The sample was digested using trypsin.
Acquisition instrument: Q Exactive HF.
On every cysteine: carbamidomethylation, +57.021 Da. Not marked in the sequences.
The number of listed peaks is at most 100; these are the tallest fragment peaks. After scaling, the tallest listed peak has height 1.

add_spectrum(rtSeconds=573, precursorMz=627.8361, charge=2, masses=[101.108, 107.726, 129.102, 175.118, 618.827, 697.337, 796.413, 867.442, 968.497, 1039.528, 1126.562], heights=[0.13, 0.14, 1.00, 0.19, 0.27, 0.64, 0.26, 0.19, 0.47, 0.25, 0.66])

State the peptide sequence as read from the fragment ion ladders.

The precursor sits at m/z 627.8361 with charge 2+, so the neutral mass is 1253.658 Da.

The y ions, taken from the C-terminus, build up from water plus a proton (19.018):
y1 175.118: +156.100 = R
y(n) 697.337: +522.219 = an unread stretch
y(n) 796.413: +99.076 = V
y(n) 867.442: +71.029 = A
y(n) 968.497: +101.055 = T
y(n) 1039.528: +71.031 = A
y(n) 1126.562: +87.034 = S
From the final y ion to the full peptide (MH+): 128.10 = K

Result: KSATAV{522.219}R, incomplete where a mass is shown.

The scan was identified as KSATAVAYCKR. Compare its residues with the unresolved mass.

The gap of 522.219 is AYC(+57.02)K, calculated 522.226.
Whole peptide: calculated 1253.655 Da, measured 1253.658.

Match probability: 99%
Fragment annotation:
mz,ion
1126.562,y10
697.337,y5
968.497,y8
618.827,precursor-H2O²⁺
796.413,y6
1039.528,y9
175.118,y1
867.442,y7
101.108,a1